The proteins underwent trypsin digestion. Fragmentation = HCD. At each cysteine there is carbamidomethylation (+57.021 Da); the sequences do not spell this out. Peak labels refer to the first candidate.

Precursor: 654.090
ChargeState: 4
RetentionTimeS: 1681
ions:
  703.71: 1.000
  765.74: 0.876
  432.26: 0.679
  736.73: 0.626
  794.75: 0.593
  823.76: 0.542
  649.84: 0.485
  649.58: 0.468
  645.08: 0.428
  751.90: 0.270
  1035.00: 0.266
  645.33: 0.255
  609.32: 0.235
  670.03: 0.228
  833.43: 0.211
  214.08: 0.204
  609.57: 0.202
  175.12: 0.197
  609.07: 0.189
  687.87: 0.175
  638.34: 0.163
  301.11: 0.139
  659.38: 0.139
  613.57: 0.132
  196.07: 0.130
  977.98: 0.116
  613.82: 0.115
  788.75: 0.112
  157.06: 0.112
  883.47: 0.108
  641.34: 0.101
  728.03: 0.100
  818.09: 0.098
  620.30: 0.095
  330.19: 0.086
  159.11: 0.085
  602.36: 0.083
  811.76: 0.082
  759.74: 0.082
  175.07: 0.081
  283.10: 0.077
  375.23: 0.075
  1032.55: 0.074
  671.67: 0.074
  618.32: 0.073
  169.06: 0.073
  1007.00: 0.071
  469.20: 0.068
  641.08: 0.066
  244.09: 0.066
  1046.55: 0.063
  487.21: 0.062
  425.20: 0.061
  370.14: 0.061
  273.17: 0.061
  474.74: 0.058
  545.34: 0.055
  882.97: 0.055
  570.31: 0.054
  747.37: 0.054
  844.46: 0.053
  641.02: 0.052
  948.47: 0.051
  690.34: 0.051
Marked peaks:
157.06  internal SS-H2O
175.07  internal SS
175.12  y_1
214.08  b_3-H2O
273.17  y_5²⁺
301.11  b_4-H2O
330.19  y_7²⁺
375.23  y_3
425.20  b_9²⁺
432.26  y_4
474.74  b_10²⁺
487.21  b_6-H2O
545.34  y_5
602.36  y_6
620.30  b_12²⁺
638.34  y_14²⁺
641.02  y_19³⁺
641.34  y_19³⁺ 13C
649.58  precursor-H2O⁴⁺
649.84  precursor-NH3⁴⁺
659.38  y_7
670.03  y_20³⁺
687.87  y_15²⁺
703.71  y_21³⁺
728.03  b_23³⁺
736.73  y_22³⁺
751.90  y_16²⁺
765.74  y_23³⁺
794.75  y_24³⁺
823.76  y_25³⁺
833.43  y_17²⁺
844.46  y_10
882.97  y_18²⁺
883.47  y_18²⁺ 13C
948.47  b_10
977.98  b_20²⁺
1032.55  y_12
1035.00  b_22²⁺
1046.55  y_21-NH3²⁺
Putative peptide: GSSSSVTSRVYQVSRTSGGAGGLGSLR (prob. 99%)
Calculated mass: 2612.3267 Da
Share of listed intensity explained: 75%
Bond coverage: 20 of 26
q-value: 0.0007
Order not fixed by the main ion series: G1-S2, S14-R15, T16-S17, G18-A20, S25-L26